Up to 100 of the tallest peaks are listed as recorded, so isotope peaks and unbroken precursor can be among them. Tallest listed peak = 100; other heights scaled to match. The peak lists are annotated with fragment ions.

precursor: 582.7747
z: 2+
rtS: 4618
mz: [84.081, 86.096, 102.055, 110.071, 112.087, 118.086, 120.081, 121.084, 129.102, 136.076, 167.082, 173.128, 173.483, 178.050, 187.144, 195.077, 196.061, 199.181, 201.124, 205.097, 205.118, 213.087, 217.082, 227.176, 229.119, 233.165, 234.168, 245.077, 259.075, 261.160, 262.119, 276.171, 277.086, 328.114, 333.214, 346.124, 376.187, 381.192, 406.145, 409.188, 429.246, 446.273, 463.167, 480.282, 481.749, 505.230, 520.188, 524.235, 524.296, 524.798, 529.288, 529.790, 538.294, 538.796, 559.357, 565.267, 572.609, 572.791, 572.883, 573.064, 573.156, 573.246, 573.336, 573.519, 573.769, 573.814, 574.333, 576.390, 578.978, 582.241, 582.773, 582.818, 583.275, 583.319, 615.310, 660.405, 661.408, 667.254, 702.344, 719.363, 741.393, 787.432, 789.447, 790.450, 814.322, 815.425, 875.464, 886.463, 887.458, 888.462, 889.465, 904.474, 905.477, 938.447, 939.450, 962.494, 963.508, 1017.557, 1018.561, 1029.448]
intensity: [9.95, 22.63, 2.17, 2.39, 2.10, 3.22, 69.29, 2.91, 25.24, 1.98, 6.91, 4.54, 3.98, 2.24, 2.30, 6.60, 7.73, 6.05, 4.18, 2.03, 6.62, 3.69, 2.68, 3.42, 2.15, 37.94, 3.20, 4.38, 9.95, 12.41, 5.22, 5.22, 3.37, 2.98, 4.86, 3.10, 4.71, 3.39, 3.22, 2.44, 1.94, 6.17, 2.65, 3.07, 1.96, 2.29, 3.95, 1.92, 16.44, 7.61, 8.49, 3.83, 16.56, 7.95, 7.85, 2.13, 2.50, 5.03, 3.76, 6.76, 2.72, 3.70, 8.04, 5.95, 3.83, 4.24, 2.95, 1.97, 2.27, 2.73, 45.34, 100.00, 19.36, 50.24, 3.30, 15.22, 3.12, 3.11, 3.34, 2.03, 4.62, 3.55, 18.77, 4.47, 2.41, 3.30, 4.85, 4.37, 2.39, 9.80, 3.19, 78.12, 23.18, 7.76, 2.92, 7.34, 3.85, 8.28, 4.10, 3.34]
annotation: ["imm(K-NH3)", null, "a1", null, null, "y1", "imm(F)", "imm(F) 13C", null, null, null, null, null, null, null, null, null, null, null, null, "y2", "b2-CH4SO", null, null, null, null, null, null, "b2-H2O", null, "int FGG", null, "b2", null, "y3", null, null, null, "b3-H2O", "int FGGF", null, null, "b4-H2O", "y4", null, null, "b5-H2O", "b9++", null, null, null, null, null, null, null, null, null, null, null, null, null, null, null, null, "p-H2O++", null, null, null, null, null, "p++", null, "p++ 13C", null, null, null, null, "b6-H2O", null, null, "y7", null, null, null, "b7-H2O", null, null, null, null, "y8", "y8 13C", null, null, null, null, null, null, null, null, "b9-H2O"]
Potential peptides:
  EM[+15.9949]FGGFFKSV: 0.99
Modifications: oxidation on M2 | Molecular formula: C55H77N11O15S | Theoretical neutral mass: 1163.5321 Da | Error: +2.3 ppm | Backbone bonds with an ion: 6 of 9 | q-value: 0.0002 | From protein: Sorting nexin-5 (SNX5, Q9Y5X3)
Likely co-fragmented peptide: FLDETLRSLA [z=2] - b2 261.160, b3 376.187, y4 446.273, b4 505.230, y5 559.357, y6 660.405, b6 719.363, y7 789.447, b7 875.464, y8 904.474, b8 962.494, y9 1017.557

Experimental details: The biological source of the sample is Homo sapiens. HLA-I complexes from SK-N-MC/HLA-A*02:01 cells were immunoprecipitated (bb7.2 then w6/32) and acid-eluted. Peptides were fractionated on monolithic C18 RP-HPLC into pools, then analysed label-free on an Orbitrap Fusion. Recorded for this sample: run type: fraction series; strain: SK-N-MC expressing HLA-A*02:01; material: cells; health: Ewing sarcoma; treatment: interferon gamma; dose: 100 IU/mL; time: 24 h; extract: HLA class I peptides (bb7.2 immunoprecipitation); fraction: 5. The experiment did not involve protease digestion of the sample. Mass spectrometer: Orbitrap Fusion. Fragmentation method: HCD.